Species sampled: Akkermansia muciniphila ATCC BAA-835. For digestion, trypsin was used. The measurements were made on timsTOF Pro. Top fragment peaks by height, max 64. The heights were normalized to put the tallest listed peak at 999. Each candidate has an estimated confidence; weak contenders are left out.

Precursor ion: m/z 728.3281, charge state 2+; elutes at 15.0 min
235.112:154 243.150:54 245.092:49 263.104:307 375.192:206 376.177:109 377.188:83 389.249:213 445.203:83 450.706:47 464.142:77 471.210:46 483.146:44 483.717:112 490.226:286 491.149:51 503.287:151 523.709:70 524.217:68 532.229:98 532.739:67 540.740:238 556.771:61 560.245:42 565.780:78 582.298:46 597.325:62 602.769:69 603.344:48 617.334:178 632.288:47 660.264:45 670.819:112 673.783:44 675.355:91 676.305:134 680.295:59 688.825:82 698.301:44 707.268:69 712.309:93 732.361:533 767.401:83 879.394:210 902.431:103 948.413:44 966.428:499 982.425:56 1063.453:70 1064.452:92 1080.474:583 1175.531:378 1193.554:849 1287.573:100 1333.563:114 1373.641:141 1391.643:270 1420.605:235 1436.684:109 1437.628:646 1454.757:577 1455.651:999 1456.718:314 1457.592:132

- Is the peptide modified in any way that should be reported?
  Yes, it carries oxidation on M6.

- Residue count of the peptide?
  12 residues.

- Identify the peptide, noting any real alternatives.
  DFLNSM[+15.9949]DNNLTR
Match probability: 99%
Could also be: none in contention

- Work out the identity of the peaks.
  - 389.249: y3 +LTR
- 503.287: y4 +N
- 617.334: y5 +N
- 732.361: y6 +D
- 879.394: y7 +M[+15.9949]
- 966.428: y8 +S
- 483.717: y8^2
- 1080.474: y9 +N
- 540.740: y9^2
- 1193.554: y10 +L
- 670.819: y11^2 +F
- 263.104: b2 +DF
- 490.226: b4 +LN
- 902.431: y8-CH4SO
- 948.413: y8-H2O
- 1063.453: y9-NH3
- 532.229: y9-NH3^2
- 245.092: b2-H2O
- 707.268: b6-NH3
- 1455.651: prec
- 464.142: internal-NSM[+15.9949]D
- 1064.452: y9-NH3 13C

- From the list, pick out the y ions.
  y3, y4, y5, y6, y7, y8, y9, y10 and y11.

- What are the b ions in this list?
  b2 and b4.

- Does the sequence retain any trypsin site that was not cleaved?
  Zero.

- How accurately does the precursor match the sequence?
  We calculate m/z 728.3303, so the error is -3.0 ppm.